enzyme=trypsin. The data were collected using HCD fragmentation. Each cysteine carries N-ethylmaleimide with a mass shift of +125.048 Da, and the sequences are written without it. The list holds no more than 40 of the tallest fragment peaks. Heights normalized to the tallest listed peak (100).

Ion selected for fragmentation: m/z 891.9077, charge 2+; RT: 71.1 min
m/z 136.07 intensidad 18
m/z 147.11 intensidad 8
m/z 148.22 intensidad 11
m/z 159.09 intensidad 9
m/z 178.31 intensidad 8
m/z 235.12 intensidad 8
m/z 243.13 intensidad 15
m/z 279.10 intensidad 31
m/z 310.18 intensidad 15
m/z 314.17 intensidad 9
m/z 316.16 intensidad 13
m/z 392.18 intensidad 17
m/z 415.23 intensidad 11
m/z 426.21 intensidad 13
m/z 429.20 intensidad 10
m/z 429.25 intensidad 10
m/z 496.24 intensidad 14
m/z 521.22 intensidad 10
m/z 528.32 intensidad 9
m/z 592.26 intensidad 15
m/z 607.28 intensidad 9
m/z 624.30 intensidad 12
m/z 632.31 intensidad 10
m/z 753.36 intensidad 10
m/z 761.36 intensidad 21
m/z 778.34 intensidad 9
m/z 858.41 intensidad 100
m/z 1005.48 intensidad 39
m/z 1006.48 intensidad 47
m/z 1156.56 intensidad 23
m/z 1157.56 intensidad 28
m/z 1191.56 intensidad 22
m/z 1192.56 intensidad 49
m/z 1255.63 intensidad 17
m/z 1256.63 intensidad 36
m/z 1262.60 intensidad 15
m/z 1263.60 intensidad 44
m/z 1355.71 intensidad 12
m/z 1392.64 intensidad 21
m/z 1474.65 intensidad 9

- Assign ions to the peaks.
  136.07 (imm Y); 147.11 (y1); 159.09 (imm W); 235.12 (internal-PH); 243.13 (internal-LE); 279.10 (b2); 310.18 (y2); 314.17 (internal-LEA); 392.18 (b3); 429.20 (internal-DLEA); 496.24 (y4); 521.22 (b4); 592.26 (b5); 607.28 (y5-NH3); 624.30 (y5); 761.36 (y6); 778.34 (b6); 858.41 (y7); 1005.48 (y8); 1006.48 (y8 M+1); 1191.56 (y9); 1262.60 (y10)

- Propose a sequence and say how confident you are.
  YDLEAWFPHQGEYK
Probability correct: 99%
Other possibilities: none in contention

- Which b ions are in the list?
  b2, b3, b4, b5 and b6.

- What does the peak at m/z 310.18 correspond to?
  mz=310.18; ion=y2; description=the last 2 residues (YK), charge 1+